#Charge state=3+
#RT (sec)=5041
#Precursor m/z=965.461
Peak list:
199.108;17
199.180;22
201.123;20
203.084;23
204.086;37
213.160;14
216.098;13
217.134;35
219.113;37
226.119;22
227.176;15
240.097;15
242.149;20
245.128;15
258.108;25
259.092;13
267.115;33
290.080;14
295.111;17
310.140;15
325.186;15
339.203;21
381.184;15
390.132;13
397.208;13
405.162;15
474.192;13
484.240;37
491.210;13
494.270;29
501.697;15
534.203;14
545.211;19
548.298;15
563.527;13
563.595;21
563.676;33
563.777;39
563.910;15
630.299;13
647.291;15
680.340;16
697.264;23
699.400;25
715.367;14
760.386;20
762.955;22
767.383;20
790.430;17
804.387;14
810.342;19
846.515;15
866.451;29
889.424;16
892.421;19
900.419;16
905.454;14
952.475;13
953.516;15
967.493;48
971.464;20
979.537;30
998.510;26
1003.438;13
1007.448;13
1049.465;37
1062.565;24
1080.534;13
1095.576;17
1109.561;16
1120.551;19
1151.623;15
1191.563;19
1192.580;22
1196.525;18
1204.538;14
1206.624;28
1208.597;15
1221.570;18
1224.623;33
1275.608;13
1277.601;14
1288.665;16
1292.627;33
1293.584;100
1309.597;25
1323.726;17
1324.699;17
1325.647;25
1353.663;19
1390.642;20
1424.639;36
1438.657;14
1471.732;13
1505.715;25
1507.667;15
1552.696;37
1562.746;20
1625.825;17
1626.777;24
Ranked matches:
1) IISGVHC(+57.02)VLTSGVM(+15.99)MPFC(+57.02)EYISSYK, probability 80%
2) IISGVHC(+57.02)VLTSGVMM(+15.99)PFC(+57.02)EYISSYK, probability 15%
Protein: Inactive ribonuclease-like protein 9 (JEQ12_017984, A0A836D054)
Residues: 424-448
Observed mass: 2893.361 Da
Identified fragments under the best match: 199.108 y3(2+); 199.180 a2; 227.176 b2; 381.184 internal-SGVH; 397.208 y3; 484.240 y4; 534.203 internal-PFC(+57.02)E; 647.291 y10(2+); 697.264 internal-PFC(+57.02)EY; 760.386 y6; 767.383 b7; 866.451 b8; 889.424 y7; 979.537 b9; 1049.465 y8; 1062.565 b10-H2O; 1196.525 y9; 1204.538 y20-NH3(2+); 1206.624 b12-H2O; 1224.623 b12; 1293.584 y10; 1323.726 b13; 1424.639 y11; 1507.667 y12-CH4SO

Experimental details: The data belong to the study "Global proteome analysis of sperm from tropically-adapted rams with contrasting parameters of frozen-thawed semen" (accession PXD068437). Sample origin: Ovis aries. Proteins were proteolysed with trypsin. The mass spectrometer used for acquisition was Q Exactive Plus.